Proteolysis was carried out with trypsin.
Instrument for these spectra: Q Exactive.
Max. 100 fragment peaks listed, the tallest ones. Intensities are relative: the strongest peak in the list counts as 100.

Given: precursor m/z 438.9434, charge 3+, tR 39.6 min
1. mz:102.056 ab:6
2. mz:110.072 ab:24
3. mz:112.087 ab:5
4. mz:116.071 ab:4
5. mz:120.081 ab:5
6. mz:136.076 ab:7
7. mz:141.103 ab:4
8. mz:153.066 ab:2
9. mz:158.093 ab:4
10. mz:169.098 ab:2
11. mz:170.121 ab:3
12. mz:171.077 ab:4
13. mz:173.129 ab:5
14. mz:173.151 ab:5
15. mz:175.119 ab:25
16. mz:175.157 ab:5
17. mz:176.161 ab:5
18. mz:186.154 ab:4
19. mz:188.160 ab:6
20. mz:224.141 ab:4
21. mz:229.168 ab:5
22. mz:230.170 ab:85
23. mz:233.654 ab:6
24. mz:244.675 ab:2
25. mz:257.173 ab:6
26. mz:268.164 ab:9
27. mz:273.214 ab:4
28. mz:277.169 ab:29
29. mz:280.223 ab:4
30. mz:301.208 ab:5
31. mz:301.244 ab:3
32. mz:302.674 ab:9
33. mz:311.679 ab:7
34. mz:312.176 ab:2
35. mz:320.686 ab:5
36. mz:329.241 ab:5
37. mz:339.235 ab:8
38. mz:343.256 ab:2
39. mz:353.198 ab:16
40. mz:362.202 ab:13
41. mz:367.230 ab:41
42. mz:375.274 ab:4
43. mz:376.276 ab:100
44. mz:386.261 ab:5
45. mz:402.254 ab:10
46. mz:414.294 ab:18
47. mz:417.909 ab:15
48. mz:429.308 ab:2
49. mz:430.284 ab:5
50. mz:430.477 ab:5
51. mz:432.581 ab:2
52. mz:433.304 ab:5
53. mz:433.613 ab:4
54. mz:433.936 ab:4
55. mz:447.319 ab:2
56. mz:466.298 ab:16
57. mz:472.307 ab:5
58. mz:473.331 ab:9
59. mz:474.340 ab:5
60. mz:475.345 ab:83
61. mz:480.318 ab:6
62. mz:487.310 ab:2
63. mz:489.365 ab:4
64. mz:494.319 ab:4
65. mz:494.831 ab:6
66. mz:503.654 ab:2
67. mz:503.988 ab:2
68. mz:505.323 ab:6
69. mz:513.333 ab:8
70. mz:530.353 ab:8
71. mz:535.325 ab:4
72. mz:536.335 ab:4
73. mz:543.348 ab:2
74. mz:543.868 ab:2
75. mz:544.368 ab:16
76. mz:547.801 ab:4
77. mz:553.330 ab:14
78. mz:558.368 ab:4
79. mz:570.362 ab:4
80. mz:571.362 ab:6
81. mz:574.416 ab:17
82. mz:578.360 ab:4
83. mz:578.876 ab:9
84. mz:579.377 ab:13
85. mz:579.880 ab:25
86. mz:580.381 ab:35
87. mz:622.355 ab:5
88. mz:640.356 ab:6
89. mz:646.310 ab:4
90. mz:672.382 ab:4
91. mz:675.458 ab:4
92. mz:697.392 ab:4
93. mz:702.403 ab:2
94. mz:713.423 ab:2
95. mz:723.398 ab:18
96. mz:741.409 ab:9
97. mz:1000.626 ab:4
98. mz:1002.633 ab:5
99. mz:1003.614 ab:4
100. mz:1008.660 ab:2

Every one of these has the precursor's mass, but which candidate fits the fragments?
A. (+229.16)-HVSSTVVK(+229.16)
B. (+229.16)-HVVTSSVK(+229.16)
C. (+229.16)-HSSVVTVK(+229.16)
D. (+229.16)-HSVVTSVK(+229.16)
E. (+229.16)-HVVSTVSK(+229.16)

A, i.e. (+229.16)-HVSSTVVK(+229.16). The b and y ions that match come to 11 for A, 5 for B, 6 for C, 5 for D and 4 for E.

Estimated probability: 0.99
Peaks accounted for: 110.072 -> imm H; 230.170 -> whole tag; 233.654 -> b(2)(2+); 268.164 -> b(3)-18(2+); 277.169 -> b(3)(2+); 311.679 -> b(4)-18(2+); 320.686 -> b(4)(2+); 339.235 -> a(1); 362.202 -> b(5)-18(2+); 367.230 -> b(1); 376.276 -> y(1); 466.298 -> b(2); 475.345 -> y(2); 535.325 -> b(3)-18; 553.330 -> b(3); 574.416 -> y(3); 622.355 -> b(4)-18; 675.458 -> y(4); 723.398 -> b(5)-18; 741.409 -> b(5)